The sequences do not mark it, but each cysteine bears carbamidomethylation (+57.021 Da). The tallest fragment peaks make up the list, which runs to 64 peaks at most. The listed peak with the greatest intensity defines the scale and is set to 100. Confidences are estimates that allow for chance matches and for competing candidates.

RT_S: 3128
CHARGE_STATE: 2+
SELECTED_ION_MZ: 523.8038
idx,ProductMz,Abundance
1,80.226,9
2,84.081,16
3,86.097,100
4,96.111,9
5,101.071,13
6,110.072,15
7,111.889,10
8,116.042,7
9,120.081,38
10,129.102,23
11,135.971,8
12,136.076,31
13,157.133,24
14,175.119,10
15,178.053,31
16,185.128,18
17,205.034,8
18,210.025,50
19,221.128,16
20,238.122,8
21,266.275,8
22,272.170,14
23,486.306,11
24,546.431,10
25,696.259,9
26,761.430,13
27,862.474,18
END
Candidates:
1. ALTFQLTPR: 0.99
PTMs: none | Formula: C48H79N13O13 | Theoretical neutral mass: 1045.5920 Da | Mass error: +1.0 ppm | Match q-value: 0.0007 | Source protein: D-xylose reductase [NAD(P)H] (ASPBRDRAFT_151794, A0A1L9UMX8) | Residues: 261-269 | Organism: Aspergillus brasiliensis
Matched peaks: 175.119 = y1, 272.170 = y2, 486.306 = y4, 761.430 = y6, 862.474 = y7, 185.128 = b2, 157.133 = a2, 86.097 = imm L/I, 101.071 = imm Q, 120.081 = imm F

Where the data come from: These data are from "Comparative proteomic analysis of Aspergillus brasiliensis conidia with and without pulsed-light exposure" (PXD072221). Species sampled: Aspergillus brasiliensis CBS 101740. Sample details: strain: CBS 101740; material: conidia; treatment: untreated control; dose: 0 J/cm2. The protease here was trypsin. Analysis was carried out on Q Exactive HF.